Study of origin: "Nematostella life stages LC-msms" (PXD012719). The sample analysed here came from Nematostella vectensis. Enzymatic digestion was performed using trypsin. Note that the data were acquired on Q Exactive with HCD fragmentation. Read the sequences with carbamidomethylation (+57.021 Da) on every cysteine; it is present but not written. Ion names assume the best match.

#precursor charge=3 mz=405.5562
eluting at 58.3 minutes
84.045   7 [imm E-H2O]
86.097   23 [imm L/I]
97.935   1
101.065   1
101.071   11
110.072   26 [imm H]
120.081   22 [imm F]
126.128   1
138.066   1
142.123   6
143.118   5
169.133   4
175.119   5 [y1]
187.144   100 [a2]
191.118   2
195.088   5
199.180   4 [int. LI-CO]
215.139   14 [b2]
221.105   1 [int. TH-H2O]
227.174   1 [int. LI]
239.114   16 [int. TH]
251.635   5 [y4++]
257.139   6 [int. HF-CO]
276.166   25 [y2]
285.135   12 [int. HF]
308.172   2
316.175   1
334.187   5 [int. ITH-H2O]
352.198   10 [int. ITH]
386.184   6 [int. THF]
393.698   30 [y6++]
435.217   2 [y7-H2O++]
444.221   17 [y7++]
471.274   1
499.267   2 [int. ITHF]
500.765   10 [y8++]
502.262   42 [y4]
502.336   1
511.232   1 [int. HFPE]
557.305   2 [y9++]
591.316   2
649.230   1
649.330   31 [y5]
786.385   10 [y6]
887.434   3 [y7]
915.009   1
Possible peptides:
* TLITHFPETR (confidence 99%)
Molecular formula: C55H87N15O16; Calculated mass: 1213.6455 Da; Error: +1.0 ppm; Intensity explained: 91%; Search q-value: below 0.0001; Protein: phosphoenolpyruvate carboxykinase (GTP) (NEMVEDRAFT_v1g166171, A7S417); Taxon: Nematostella vectensis; Precursor neutral mass: 1213.647 Da